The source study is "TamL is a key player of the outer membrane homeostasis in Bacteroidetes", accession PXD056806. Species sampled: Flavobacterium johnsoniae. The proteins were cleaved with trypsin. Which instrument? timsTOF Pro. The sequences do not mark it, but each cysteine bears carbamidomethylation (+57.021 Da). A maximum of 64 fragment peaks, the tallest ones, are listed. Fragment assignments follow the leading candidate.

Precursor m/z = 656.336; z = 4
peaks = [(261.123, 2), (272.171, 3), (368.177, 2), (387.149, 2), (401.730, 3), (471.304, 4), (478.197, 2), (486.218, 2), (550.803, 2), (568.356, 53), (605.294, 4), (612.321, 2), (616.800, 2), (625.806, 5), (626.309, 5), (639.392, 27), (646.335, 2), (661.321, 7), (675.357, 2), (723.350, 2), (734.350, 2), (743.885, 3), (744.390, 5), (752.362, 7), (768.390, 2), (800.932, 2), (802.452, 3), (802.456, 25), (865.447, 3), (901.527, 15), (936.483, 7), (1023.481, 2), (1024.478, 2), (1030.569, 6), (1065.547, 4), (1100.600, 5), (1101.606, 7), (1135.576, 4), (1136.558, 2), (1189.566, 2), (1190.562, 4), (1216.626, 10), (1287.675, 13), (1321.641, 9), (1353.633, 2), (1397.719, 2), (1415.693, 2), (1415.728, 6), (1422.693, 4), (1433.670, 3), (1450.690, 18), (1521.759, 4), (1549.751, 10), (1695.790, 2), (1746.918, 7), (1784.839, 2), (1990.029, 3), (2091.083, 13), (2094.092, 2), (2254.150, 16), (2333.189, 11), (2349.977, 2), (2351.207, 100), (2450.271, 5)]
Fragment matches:
  2351.207 y_21
  568.356 y_5
  639.392 y_6
  802.456 y_7
  2254.150 y_20
  901.527 y_8
  2091.083 y_19
  1287.675 y_12
  1216.626 y_11
  752.362 b_14-H2O^2+
  1101.606 y_10
  1746.918 y_16
  1030.569 y_9
  1415.728 y_13
  2450.271 y_22
  471.304 y_4
  605.294 PYTDK internal
  1190.562 b_11-NH3
  865.447 y_16-NH3^2+
  272.171 y_2
  401.730 y_7^2+
  743.885 y_14^2+
  1990.029 y_18
  1397.719 y_13-H2O
  1136.558 b_10
  387.149 ADAE internal
  261.123 PY internal
  1024.478 b_9 iso1
  1023.481 b_9
Peptide call: GDVPYTDKFLAQADAEVYAPAKPR
Reliability: 99%
Mods: none | Bonds covered: 19 of 23 | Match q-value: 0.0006 | Protein match: Starch-binding associating with outer membrane (SAMN05444388_102377, A0A1M5J402) | Protein positions: 158-181 | Observed mass: 2621.315 Da | Order taken from the database: G1-D2, D7-K8, A21-K22, P23-R24